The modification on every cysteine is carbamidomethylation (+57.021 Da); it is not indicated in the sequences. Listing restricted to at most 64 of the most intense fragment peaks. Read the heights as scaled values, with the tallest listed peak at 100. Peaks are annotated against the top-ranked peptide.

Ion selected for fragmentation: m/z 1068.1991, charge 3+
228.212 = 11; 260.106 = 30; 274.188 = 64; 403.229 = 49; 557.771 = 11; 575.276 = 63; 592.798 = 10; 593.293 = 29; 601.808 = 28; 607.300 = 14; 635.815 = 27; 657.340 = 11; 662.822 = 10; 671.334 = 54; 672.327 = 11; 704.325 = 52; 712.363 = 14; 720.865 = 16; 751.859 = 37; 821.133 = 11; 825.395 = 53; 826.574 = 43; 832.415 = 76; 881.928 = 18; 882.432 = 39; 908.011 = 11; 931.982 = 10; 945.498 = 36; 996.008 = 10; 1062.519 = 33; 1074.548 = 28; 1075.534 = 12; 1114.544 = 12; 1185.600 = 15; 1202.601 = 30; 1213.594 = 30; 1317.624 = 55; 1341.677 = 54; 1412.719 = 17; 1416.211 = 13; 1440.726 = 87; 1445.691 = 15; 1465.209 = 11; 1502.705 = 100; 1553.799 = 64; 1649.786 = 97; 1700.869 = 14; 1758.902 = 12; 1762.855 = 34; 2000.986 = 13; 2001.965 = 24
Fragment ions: 260.106 b3; 274.188 y2; 403.229 y3; 557.771 b10 2+; 575.276 y5; 592.798 y10-H2O 2+; 593.293 y10-NH3 2+; 601.808 y10 2+; 607.300 b11 2+; 635.815 b12 2+; 662.822 b13-NH3 2+; 671.334 b13 2+; 704.325 y6; 712.363 b14-NH3 2+; 720.865 b14 2+; 751.859 y13 2+; 825.395 y14 2+; 832.415 y7; 881.928 y15 2+; 945.498 y8; 1062.519 precursor-NH3 3+; 1074.548 y9; 1114.544 b10; 1185.600 a11; 1202.601 y10; 1213.594 b11; 1317.624 y11; 1341.677 b13; 1440.726 b14; 1445.691 y12; 1465.209 b27 2+; 1502.705 y13; 1553.799 b15; 1649.786 y14; 1700.869 b16; 1762.855 y15; 2000.986 b19
Sequence: GMALNLERDNVGAVIFGQDQEIKEGDEVR
Match probability: 0.99
Elemental formula: C135H220N40O48S
Precursor mass error: +0.9 ppm
Intensity explained: 85%
Backbone bonds with an ion: 18 of 28
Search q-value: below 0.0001
Observed mass: 3201.575 Da
Order taken from the database: G1-A3, L4-N10, G25-D26, V28-R29

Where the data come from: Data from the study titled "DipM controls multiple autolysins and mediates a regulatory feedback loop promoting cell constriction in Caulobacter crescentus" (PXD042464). Sample species: Caulobacter vibrioides. The sample: strain: NA1000 derivative; material: cells; extract: anti-FLAG co-immunoprecipitation after formaldehyde crosslinking. Digestion: trypsin. The peptide ions were fragmented by HCD; the mass spectrometer was Q Exactive Plus.